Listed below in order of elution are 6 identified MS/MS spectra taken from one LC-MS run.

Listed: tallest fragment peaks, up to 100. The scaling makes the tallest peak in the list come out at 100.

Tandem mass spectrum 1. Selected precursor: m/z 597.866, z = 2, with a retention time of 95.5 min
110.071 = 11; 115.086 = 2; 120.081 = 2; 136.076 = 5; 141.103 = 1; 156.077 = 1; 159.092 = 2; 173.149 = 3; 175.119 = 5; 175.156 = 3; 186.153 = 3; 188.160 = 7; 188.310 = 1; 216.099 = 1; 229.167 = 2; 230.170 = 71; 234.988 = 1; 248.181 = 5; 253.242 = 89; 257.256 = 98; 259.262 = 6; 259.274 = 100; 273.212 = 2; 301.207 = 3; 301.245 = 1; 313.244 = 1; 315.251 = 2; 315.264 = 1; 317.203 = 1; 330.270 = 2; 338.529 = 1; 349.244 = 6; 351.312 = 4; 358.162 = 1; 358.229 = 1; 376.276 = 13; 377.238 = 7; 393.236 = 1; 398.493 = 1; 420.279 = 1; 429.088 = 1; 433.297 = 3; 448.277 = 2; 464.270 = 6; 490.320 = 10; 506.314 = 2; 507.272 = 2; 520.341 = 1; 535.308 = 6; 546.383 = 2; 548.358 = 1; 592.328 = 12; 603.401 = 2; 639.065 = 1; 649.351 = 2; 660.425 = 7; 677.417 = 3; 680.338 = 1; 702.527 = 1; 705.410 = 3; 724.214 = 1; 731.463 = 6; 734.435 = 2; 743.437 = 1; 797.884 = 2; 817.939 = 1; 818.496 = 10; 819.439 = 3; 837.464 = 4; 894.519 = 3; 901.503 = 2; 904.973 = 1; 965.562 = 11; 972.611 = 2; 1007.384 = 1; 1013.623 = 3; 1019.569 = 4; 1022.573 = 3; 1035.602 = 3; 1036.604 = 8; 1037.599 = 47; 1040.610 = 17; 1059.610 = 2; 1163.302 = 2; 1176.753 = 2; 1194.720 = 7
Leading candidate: [TMT6plex]-FSAGINK[TMT6plex]
Match probability: 0.90
Also possible: none found
Intensity explained: 25%
Backbone bonds with an ion: 6 of 6
Observed mass: 1193.717 Da
Identified fragments:
y1 376.276
y2 490.320
y3 603.401
y4 660.425
y5 731.463
y6 818.496
b1 377.238
b2 464.270
b3 535.308
b4 592.328
b5 705.410
a1 349.244
a5 677.417
prec 1194.720
immonium F 120.081
intact tag 230.170

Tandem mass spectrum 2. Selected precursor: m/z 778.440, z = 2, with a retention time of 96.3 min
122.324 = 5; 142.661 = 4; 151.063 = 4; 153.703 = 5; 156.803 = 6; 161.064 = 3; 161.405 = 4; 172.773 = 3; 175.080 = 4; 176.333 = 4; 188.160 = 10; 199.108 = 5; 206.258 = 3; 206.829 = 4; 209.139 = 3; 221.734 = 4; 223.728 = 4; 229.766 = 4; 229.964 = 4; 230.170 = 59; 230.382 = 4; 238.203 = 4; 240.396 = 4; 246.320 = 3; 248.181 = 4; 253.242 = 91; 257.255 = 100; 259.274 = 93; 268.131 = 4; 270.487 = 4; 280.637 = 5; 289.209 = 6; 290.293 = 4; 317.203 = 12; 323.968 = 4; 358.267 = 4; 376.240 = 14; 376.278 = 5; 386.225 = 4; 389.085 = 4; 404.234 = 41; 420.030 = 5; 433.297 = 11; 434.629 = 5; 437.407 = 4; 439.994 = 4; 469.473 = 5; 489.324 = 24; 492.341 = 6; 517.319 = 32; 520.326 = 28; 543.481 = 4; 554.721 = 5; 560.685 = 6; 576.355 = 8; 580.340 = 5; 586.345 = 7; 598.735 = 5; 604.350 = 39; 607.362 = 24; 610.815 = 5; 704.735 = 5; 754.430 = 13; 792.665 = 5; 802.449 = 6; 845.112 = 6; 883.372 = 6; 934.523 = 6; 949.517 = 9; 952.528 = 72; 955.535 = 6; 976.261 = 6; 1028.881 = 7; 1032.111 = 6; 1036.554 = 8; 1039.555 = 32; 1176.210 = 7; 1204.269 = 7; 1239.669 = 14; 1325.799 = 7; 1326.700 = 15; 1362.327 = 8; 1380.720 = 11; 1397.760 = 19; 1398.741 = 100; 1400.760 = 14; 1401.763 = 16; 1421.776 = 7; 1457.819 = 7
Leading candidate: [TMT6plex]-SSISPTFSSGK[TMT6plex]
Match probability: 0.99
Also possible: none found
Intensity explained: 39%
Backbone bonds with an ion: 9 of 10
Organism: Mytilus galloprovincialis
Observed mass: 1554.865 Da
Identified fragments:
y1 376.278
y2 433.297
y3 520.326
y4 607.362
y5 754.430
y7 952.528
y8 1039.555
y10 1239.669
b1 317.203
b2 404.234
b3 517.319
b4 604.350
b6 802.449
b7 949.517
b8 1036.554
y1-H2O 358.267
y7-H2O 934.523
b2-H2O 386.225
b4-H2O 586.345
a1 289.209
a2 376.240
a3 489.324
a4 576.355
intact tag 230.170

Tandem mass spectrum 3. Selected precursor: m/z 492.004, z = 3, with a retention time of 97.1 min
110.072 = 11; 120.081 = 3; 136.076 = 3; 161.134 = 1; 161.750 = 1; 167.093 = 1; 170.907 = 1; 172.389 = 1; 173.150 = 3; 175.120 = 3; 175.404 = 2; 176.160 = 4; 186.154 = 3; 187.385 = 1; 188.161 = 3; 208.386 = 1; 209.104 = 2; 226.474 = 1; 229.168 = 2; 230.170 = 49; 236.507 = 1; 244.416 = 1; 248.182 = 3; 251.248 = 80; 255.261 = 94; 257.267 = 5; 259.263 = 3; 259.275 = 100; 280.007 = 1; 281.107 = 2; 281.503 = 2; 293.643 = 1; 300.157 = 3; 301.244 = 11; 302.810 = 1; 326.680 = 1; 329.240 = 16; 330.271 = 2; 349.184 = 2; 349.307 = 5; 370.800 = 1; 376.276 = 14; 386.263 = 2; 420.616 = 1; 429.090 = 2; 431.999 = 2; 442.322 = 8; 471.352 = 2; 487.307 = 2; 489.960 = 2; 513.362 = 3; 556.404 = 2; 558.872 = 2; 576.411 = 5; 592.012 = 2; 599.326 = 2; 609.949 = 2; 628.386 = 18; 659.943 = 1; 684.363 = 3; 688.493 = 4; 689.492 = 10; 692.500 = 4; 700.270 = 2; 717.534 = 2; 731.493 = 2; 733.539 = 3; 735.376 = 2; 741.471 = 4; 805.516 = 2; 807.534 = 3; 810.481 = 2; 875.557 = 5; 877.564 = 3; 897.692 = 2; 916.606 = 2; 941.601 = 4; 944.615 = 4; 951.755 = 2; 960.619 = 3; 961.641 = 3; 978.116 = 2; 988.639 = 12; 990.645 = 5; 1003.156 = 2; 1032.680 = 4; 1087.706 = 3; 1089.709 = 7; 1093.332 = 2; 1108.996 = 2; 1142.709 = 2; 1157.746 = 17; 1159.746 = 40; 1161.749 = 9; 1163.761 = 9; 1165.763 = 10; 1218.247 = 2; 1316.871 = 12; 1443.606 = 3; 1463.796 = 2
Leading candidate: [TMT6plex]-VIADIK[TMT6plex]K[TMT6plex]
Match probability: 0.85
Also possible: [TMT6plex]-VLADIK[TMT6plex]K[TMT6plex] - 0.05
These differ only by I and L, which have the same mass.
Intensity explained: 19%
Backbone bonds with an ion: 6 of 6
Observed mass: 1472.990 Da
Identified fragments for the leading candidate:
y1 376.276
y2 733.539
y4 961.641
y5 1032.680
b1 329.240
b2 442.322
b3 513.362
b4 628.386
b5 741.471
y4-NH3 944.615
a1 301.244
intact tag 230.170

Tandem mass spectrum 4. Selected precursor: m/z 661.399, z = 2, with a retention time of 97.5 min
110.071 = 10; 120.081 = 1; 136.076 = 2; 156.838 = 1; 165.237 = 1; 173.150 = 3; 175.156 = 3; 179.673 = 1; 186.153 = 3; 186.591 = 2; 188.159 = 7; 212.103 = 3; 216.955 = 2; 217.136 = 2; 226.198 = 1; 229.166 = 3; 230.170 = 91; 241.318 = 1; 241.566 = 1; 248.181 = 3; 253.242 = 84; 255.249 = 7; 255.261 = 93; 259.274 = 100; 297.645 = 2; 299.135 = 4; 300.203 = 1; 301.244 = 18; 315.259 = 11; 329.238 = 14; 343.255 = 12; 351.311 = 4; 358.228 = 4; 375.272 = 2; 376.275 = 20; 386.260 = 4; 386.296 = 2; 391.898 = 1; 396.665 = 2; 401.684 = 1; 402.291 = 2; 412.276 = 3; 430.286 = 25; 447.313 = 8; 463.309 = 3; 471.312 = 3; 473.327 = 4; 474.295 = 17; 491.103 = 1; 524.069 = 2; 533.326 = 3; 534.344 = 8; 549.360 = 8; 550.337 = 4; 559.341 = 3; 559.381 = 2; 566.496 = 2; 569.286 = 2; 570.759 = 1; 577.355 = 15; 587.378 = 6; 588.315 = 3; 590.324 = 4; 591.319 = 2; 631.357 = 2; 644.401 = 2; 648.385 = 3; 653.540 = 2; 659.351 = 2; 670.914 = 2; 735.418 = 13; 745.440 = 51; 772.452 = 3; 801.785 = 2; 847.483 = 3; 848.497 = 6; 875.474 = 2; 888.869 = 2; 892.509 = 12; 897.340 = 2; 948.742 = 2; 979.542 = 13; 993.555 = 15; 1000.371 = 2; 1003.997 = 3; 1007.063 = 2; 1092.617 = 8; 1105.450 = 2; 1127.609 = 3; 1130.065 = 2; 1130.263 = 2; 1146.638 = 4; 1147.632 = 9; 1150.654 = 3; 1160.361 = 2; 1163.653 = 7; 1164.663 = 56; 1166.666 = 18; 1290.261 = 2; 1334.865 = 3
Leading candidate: [TMT6plex]-VTFPNSAK[TMT6plex]
Match probability: 0.99
Also possible: none found
Intensity explained: 33%
Backbone bonds with an ion: 7 of 7
Organism: Mytilus galloprovincialis
Observed mass: 1320.783 Da
Identified fragments:
y1 376.275
y2 447.313
y3 534.344
y4 648.385
y5 745.440
y6 892.509
y7 993.555
b1 329.238
b2 430.286
b3 577.355
b6 875.474
y4-NH3 631.357
b2-H2O 412.276
b3-H2O 559.341
a1 301.244
a2 402.291
a3 549.360
a6 847.483
internal PNS 299.135
immonium F 120.081
intact tag 230.170

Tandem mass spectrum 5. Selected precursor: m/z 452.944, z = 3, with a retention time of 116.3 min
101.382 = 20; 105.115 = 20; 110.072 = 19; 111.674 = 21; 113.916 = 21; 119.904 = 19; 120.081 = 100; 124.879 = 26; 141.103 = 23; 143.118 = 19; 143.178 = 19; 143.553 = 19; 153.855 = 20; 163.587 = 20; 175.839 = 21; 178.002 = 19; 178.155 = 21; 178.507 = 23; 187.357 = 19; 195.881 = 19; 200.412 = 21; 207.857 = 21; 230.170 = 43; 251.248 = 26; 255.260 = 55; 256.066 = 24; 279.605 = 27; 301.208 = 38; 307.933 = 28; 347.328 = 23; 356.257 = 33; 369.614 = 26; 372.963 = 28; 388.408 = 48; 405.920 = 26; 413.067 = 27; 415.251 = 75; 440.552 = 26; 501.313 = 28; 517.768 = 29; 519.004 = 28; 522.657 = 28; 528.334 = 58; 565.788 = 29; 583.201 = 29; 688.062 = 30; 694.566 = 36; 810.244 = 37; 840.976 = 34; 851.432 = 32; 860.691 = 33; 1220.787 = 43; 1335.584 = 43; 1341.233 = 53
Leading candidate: [TMT6plex]-ANLASGINIVR
Match probability: 0.90
Also possible: none found
Intensity explained: 15%
Backbone bonds with an ion: 4 of 10
Organism: Mytilus galloprovincialis
Observed mass: 1355.810 Da
Identified fragments:
y4 501.313
b1 301.208
b2 415.251
b3 528.334
intact tag 230.170

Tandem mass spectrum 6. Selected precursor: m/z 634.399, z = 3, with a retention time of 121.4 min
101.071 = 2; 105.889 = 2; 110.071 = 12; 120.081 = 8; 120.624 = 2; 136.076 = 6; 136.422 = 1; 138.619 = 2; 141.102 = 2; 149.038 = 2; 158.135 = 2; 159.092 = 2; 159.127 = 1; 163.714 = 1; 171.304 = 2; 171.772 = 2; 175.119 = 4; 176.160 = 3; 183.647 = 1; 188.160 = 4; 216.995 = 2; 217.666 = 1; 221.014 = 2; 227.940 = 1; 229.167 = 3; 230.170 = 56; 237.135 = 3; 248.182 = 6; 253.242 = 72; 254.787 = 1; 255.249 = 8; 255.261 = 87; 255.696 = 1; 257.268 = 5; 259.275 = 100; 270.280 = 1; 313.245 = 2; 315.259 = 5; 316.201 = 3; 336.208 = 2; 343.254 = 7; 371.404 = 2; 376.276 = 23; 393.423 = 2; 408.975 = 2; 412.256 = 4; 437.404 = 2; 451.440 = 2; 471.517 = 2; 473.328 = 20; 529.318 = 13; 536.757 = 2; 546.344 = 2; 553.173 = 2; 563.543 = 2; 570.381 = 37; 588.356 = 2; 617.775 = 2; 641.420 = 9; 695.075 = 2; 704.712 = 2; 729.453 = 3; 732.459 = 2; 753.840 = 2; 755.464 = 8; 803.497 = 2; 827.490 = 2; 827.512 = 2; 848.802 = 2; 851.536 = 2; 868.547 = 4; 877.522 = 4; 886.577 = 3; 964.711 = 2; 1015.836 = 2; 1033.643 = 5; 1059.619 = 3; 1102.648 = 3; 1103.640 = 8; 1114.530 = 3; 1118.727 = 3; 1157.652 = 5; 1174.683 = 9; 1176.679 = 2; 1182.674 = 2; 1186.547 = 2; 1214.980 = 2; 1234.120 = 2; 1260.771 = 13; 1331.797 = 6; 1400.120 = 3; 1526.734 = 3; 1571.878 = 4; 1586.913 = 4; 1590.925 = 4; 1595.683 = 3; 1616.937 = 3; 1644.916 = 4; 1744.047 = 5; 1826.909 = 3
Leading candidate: [TMT6plex]-LADK[TMT6plex]FINAPPK[TMT6plex]
Match probability: 0.99
Also possible: none found
Intensity explained: 31%
Backbone bonds with an ion: 9 of 10
Observed mass: 1900.175 Da
Identified fragments:
y1 376.276
y2 473.328
y3 570.381
y4 641.420
y5 755.464
y6 868.547
b1 343.254
b3 529.318
b4 886.577
b5 1033.643
b7 1260.771
b8 1331.797
a1 315.259
internal K[TMT6plex]FIN 732.459
immonium F 120.081
intact tag 230.170

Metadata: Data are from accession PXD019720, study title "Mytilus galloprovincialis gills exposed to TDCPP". This sample is of Mytilus galloprovincialis origin. Conditions of this sample: run type: fraction series; material: gills; mixed conditions: control, solvent control (acetone) and TDCPP 10 µg/L at 7 and 28 days; extract: high pH reversed-phase peptide fraction; fraction: fraction 7. Proteins were subjected to digestion with trypsin. The data come from LTQ Orbitrap Elite.